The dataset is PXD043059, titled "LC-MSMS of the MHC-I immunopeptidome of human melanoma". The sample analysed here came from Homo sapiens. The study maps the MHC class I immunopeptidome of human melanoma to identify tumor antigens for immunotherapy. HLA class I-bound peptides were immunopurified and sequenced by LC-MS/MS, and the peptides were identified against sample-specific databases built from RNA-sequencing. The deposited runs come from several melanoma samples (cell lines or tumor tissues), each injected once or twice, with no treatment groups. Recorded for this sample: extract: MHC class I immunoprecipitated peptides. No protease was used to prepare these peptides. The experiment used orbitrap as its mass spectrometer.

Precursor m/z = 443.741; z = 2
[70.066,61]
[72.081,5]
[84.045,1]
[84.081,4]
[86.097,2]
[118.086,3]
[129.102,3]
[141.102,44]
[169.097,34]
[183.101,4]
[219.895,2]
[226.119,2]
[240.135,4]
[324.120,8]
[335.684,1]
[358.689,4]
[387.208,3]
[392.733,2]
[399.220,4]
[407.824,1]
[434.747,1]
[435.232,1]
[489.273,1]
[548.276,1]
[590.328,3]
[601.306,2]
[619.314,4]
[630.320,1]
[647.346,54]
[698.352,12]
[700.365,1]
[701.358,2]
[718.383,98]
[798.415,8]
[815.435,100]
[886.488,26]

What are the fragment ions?
y1 +V 118.086 | y4 +RSQ 489.273 | y5 +T 590.328 | y6 +G 647.346 | y7 +A 718.383 | y8 +P 815.435 | b2 +AP 169.097 | b3 +A 240.135 | y6-NH3 630.320 | y7-H2O 700.365 | y7-NH3 701.358 | y8-NH3 798.415 | y8-H2O 2+ 399.220 | a2 141.102 | parent-NH3 2+ 435.232 | internal PAG 226.119 | imm. P 70.066 | imm. V 72.081 | imm. Q-NH3 84.045

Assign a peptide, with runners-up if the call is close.
APAGTRSQV
Est. probability: 99%
Other possibilities: none close

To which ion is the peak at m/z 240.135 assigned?
m/z 240.135 is labelled b3, which refers to the first 3 residues (APA), charge 1+.

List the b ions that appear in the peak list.
b2 and b3.

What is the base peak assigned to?
The ion observed at m/z 815.435 is y8. It represents the last 8 residues (PAGTRSQV), charge 1+.

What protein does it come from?
Treacle protein (TCOF1, Q13428), residues 283 to 291.